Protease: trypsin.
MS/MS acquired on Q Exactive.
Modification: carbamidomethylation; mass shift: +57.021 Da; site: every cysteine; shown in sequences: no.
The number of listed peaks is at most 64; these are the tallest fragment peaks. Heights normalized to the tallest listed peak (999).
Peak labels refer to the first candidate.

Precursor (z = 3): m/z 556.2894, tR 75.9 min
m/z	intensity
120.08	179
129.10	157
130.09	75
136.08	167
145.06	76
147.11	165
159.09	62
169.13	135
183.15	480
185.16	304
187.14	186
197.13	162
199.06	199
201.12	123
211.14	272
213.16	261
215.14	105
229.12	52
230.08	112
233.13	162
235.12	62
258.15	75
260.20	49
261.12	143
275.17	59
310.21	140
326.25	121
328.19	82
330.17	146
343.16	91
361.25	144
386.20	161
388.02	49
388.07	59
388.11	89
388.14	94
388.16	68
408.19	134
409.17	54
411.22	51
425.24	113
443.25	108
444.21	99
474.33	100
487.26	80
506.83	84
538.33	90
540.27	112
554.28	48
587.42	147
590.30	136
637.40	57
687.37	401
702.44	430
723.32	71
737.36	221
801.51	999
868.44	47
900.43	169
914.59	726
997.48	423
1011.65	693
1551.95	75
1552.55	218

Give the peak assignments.
- 147.11: y1
- 275.17: y2
- 590.30: y4
- 737.36: y5
- 900.43: y6
- 997.48: y7
- 215.14: b2
- 330.17: b3
- 444.21: b4
- 129.10: y1-H2O
- 130.09: y1-NH3
- 258.15: y2-NH3
- 386.20: y3-H2O
- 197.13: b2-H2O
- 540.27: b5-NH3
- 187.14: a2
- 343.16: internal LDN
- 408.19: internal PYF
- 723.32: internal PYFWE
- 120.08: immonium F
- 136.08: immonium Y
- 159.09: immonium W

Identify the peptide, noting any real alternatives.
1) TLDNLIPYFWEQK (confidence 0.99)

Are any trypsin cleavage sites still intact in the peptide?
Zero missed sites.

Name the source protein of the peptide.
Uncharacterized protein (TPHV1_20140, A0A0B7GT15, Treponema phagedenis), residues 198 to 210; number of other genes with the same peptide: 1.